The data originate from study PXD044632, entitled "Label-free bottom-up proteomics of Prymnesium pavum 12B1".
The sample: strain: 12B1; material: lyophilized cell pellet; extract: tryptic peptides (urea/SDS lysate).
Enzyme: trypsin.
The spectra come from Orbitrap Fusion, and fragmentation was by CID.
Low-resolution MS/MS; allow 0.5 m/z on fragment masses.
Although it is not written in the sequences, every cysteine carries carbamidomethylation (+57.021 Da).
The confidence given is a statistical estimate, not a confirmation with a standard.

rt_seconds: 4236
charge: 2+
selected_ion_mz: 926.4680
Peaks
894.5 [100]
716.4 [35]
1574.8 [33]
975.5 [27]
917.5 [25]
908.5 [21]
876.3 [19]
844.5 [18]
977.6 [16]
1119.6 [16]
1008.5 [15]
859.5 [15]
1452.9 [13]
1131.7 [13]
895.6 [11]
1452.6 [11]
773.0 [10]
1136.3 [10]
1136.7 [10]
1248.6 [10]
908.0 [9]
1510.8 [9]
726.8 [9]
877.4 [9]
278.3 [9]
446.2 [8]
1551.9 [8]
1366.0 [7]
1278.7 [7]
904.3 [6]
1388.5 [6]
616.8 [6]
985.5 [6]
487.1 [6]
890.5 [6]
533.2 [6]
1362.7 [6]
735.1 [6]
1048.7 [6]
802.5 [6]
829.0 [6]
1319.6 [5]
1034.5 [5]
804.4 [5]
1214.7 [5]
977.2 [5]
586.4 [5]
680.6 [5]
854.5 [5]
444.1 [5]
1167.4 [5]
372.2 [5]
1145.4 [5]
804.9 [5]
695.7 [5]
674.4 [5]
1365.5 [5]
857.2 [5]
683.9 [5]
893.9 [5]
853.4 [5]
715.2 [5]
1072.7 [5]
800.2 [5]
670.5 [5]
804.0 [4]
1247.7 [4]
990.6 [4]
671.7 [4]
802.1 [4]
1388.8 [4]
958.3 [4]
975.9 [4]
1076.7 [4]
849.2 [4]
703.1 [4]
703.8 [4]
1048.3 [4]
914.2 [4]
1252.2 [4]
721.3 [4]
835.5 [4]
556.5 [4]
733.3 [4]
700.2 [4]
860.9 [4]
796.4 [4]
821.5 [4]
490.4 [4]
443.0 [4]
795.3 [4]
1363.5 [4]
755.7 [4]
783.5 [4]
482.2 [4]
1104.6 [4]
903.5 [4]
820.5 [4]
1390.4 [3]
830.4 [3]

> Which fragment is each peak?
278.3 y2 +MK | 490.4 y4 +LV | 716.4 y6 +PE | 844.5 y7 +K | 975.5 y8 +M | 1131.7 y10 +GV | 1278.7 y11 +M(+15.99) | 1452.9 y13 +SS | 726.8 y13^2 | 1551.9 y14 +V | 721.3 b8 | 1008.5 b11 +GVM | 1136.3 b12 +K | 1362.7 b14 +PE | 1574.8 b16 +LV | 859.5 b10-H2O | 1119.6 b12-NH3 | 372.2 a5 | 917.5 p-H2O^2 | 1363.5 b14 M+1

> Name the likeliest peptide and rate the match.
SGVGVSSM(+15.99)GVMKPELVMK (99%)

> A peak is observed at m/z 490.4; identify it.
The identity of the m/z 490.4 peak is y4: the last 4 residues (LVMK), charge 1+.

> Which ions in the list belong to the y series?
y2, y4, y6, y7, y8, y10, y11, y13 and y14.

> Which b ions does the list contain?
b8, b11, b12, b14 and b16.

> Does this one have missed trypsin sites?
Missed cleavages: none.